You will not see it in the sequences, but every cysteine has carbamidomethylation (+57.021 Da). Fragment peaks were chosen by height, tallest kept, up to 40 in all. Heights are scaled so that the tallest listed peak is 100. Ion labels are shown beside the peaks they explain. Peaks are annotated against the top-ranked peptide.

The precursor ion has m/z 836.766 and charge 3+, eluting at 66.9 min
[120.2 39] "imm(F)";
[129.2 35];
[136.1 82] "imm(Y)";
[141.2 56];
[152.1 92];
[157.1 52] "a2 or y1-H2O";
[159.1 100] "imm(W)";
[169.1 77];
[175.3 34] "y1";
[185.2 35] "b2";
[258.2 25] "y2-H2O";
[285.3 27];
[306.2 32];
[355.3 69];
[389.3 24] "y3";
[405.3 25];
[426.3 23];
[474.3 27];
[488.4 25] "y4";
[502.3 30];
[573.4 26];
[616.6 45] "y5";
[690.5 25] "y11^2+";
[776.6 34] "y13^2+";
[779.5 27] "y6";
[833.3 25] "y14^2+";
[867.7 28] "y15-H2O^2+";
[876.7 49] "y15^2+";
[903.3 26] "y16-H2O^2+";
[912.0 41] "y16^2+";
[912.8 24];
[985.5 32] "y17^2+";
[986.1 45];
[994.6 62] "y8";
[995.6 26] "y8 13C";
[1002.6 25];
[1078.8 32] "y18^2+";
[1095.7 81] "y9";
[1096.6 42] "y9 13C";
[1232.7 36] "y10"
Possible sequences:
1. ALPAWFASLGDFHTSQYQVLTR 90%
Modifications: none
Chemical formula: C117H170N30O32
Calculated mass: 2507.2597 Da
Share of listed intensity explained: 63%
Backbone bonds with an ion: 16 of 21
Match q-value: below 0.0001
From protein: Protein AmpE (ampE, P0AE14)
Location: 217-238
Taxon: Escherichia coli
Precursor neutral mass: 2507.276 Da
Order not fixed by the main ion series: A1-L2, P3-A4, G10-D11, S15-Q16, L20-T21

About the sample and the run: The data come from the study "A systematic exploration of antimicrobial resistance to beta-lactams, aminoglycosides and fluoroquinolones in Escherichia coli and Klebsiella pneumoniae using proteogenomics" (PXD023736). The sample material stems from Escherichia coli. Experimental condition: material: cell pellet; medium: Mueller-Hinton II broth; time: overnight culture. The digest was prepared with trypsin. Measured on Orbitrap Fusion Lumos (HCD). The fragment scans are low resolution (about ±0.5 m/z).